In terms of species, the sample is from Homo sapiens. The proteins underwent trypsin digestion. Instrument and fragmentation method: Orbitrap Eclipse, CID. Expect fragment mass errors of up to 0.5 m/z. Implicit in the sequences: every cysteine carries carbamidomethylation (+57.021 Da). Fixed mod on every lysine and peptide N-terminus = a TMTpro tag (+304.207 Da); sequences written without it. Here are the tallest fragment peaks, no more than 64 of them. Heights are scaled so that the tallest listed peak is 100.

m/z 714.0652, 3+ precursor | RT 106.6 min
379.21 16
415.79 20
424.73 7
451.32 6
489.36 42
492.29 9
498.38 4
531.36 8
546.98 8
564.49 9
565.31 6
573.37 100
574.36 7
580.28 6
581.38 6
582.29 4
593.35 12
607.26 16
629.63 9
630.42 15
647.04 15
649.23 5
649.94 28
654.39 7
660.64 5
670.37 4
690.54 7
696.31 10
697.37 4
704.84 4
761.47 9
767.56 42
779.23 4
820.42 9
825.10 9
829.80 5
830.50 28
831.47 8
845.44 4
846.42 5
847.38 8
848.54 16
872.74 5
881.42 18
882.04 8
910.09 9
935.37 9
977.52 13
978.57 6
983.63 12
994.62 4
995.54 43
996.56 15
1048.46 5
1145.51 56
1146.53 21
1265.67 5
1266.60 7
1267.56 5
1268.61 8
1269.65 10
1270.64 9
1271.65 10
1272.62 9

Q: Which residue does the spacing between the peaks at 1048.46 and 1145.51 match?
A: The spacing of 97.05 matches proline (P), whose residue mass is 97.05.

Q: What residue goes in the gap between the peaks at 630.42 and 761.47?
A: A gap of 131.05 fits methionine (M), residue mass 131.04.

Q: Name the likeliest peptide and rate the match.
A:
- IIVMSFPLDNVDIGFR (confidence 0.99)

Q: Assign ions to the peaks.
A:
- 379.21: y3
- 492.29: y4
- 531.36: b2
- 564.49: y10-H2O^2
- 573.37: y10^2
- 607.26: y5
- 630.42: b3
- 647.04: y11^2
- 690.54: y12^2
- 761.47: b4
- 767.56: b11^2
- 820.42: y7
- 825.10: b12^2
- 830.50: b5-H2O
- 831.47: b5-H2O isotope
- 848.54: b5
- 881.42: b13^2
- 910.09: b14^2
- 935.37: y8
- 977.52: b6-H2O
- 978.57: b6-H2O isotope
- 983.63: b15^2
- 995.54: b6
- 996.56: b6 isotope
- 1048.46: y9
- 1145.51: y10
- 1146.53: y10 isotope

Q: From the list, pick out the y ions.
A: y3, y4, y5, y7, y8, y9, y10, y11 and y12.